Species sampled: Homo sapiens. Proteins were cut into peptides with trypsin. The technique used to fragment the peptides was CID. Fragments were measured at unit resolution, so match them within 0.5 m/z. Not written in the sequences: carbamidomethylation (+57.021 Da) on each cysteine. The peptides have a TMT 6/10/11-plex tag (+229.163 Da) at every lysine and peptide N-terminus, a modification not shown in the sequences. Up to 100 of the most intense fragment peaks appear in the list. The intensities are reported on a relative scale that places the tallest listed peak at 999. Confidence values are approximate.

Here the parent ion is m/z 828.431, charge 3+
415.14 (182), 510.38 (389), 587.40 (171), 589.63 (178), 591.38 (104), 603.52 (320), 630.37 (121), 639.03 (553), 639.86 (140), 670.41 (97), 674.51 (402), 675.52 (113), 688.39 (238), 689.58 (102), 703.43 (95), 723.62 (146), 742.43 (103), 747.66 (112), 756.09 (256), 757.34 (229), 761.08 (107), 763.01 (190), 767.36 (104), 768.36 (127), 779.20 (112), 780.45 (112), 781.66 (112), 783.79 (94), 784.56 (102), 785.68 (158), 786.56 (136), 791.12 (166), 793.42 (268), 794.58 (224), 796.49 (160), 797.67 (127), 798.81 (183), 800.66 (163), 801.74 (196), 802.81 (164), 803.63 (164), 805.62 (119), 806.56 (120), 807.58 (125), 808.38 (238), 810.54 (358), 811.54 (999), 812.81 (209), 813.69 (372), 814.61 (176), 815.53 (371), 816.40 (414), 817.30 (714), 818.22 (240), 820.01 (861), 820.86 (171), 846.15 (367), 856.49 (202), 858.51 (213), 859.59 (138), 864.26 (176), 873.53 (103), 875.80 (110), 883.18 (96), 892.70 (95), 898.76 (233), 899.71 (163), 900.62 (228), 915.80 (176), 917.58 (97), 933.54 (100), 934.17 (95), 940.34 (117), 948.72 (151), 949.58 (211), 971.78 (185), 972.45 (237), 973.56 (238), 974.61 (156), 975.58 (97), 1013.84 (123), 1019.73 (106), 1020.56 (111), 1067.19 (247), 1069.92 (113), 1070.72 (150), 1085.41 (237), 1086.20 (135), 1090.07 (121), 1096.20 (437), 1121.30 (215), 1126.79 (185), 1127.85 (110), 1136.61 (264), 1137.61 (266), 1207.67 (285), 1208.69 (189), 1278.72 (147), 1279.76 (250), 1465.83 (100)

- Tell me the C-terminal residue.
  It is arginine (R).

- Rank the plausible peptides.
  1. DLETPPHWAAYDTGLELLGR 0.99

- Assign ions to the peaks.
  b7(2+) = 510.38; y5 or b3 = 587.40; b8(2+) = 603.52; b9(2+) = 639.03; b10(2+) = 674.51; b4 = 688.39; b4+i = 689.58; b11(2+) = 756.09; y7 = 757.34; y14(2+) = 801.74; b12(2+) = 813.69; y8 = 858.51; y8+i = 859.59; b14(2+) = 892.70; y16(2+) = 898.76; y9 = 973.56; y9+i = 974.61; y18(2+) or b16(2+) = 1013.84; y19(2+) or b17(2+) = 1069.92; b18(2+) = 1126.79; y10 = 1136.61; y11 = 1207.67; y11+i = 1208.69; y12 = 1278.72

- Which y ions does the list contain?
  y7, y8, y9, y10, y11, y12, y14 and y16.

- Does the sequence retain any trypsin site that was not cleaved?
  No missed sites.

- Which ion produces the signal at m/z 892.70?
  Assignment for m/z 892.70: b14(2+), i.e. the first 14 residues (DLETPPHWAAYDTG), charge 2+.